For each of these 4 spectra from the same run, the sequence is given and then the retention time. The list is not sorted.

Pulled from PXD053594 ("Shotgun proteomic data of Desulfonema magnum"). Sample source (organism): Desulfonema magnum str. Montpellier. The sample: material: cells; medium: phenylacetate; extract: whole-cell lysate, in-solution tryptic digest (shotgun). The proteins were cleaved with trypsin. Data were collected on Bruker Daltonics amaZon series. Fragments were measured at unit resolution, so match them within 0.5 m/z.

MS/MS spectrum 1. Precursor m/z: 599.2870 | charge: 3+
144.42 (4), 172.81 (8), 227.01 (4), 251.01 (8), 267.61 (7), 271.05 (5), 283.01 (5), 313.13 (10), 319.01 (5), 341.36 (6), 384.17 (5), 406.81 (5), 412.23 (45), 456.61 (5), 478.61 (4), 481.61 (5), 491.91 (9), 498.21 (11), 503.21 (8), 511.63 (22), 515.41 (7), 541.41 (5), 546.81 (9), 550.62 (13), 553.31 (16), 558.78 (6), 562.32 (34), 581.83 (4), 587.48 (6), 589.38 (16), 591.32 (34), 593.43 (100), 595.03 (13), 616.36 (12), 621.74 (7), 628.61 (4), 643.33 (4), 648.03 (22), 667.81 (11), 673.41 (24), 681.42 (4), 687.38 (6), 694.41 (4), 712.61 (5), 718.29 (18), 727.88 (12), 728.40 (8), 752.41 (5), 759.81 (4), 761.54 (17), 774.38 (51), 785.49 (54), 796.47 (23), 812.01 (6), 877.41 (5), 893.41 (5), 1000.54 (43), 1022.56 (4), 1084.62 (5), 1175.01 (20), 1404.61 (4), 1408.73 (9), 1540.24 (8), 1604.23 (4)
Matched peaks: 616.36 is y5, 673.41 is y6 +G, 774.38 is y7 +T, 1000.54 is y9 +PE, 681.42 is b6, 341.36 is b6(2+), 796.47 is b7 +D, 893.41 is b8 +P, 1022.56 is b9 +E, 511.63 is b9(2+), 562.32 is b10(2+) +T, 648.03 is b12(2+) +GD, 1408.73 is b13 +L, 491.91 is y9-H2O(2+), 553.31 is b10-H2O(2+), 581.83 is b11-H2O(2+), 251.01 is y4(2+) or b2, 593.43 is parent-H2O(3+)
Possible peptides:
  IHTISEDPETGDLNVR | 0.99
RT: 71.7 min

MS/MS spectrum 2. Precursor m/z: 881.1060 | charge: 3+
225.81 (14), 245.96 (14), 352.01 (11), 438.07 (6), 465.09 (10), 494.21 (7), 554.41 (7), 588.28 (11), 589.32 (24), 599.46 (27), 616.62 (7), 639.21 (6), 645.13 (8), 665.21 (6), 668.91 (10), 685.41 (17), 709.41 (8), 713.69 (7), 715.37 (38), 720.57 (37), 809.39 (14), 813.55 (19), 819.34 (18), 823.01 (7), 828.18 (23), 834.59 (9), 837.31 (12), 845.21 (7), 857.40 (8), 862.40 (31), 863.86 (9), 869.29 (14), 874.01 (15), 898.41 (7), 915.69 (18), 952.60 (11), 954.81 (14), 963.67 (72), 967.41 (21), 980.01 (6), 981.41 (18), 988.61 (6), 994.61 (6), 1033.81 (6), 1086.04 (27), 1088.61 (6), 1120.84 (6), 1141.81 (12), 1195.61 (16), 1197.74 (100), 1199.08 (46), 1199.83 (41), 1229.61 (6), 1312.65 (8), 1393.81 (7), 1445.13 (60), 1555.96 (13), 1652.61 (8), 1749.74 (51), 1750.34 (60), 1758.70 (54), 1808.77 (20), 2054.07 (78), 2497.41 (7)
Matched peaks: 715.37 is y6, 915.69 is y8 +SI, 494.21 is y9(2+) +A, 1197.74 is y11 +PN, 1312.65 is y12 +D, 720.57 is y13(2+) +K, 1555.96 is y14 +D, 2054.07 is y19, 685.41 is y19(3+), 1120.84 is y21(2+) +AD, 588.28 is b6, 645.13 is b7 +G, 845.21 is b9 +SI, 665.21 is b13(2+), 863.86 is b17(2+), 963.67 is b19(2+) +SI, 1199.08 is b23(2+), 245.96 is y4(2+) or y2, 819.34 is y23(3+) or b16-H2O(2+)
Possible peptides:
  VSTNADGSIKIDKDPNASIPQEDVK | 0.99
RT: 74.6 min

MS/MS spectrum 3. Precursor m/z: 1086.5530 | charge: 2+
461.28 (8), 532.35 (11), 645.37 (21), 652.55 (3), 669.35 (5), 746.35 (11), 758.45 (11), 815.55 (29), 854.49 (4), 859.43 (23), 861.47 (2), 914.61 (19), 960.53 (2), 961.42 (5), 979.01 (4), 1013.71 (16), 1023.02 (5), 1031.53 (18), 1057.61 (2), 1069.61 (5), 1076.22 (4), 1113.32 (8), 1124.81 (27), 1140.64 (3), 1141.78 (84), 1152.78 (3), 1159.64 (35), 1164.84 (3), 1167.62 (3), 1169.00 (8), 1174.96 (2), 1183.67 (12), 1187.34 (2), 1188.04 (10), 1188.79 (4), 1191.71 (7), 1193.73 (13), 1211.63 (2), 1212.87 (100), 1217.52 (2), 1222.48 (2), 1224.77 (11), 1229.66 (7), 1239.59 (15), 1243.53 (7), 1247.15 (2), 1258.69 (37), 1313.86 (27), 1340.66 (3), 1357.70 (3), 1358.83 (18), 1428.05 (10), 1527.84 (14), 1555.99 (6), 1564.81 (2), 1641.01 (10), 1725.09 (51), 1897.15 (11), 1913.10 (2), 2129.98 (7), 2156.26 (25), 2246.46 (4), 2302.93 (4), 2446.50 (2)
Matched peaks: 461.28 is y4, 532.35 is y5 +A, 645.37 is y6 +L, 758.45 is y7 +L, 815.55 is y8 +G, 914.61 is y9 +V, 1013.71 is y10 +V, 1141.78 is y11 +Q, 1212.87 is y12 +A, 1313.86 is y13 +T, 1555.99 is y15 +EI, 746.35 is b7, 859.43 is b8 +I, 960.53 is b9 +T, 1031.53 is b10 +A, 1159.64 is b11 +Q, 1258.69 is b12 +V, 1357.70 is b13 +V, 1527.84 is b15 +GL, 1641.01 is b16 +L, 1340.66 is b13-NH3
Possible peptides:
  FEGDPAEITAQVVGLLANEAK | 0.99
RT: 196.2 min

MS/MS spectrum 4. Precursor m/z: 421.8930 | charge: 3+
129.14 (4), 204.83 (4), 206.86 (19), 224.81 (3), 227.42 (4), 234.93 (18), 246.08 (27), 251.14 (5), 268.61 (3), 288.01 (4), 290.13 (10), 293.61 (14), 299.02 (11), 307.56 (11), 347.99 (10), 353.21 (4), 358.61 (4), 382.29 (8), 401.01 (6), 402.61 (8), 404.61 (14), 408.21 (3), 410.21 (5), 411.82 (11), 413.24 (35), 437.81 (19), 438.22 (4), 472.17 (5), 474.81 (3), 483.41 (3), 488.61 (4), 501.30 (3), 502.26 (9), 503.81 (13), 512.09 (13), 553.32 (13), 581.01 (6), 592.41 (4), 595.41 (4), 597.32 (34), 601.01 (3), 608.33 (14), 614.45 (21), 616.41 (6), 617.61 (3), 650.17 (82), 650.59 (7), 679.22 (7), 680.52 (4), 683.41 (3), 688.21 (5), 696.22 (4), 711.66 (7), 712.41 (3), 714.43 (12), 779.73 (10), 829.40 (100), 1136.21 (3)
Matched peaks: 553.32 is y4, 650.17 is y5 +P, 382.29 is y6(2+) +L, 129.14 is b2(2+) +KK, 501.30 is b4 +ED, 251.14 is b4(2+), 614.45 is b5 +L, 307.56 is b5(2+), 437.81 is b7(2+) +PY, 483.41 is b4-H2O
Possible peptides:
  KKEDLPYNTR | 0.98
RT: 24.4 min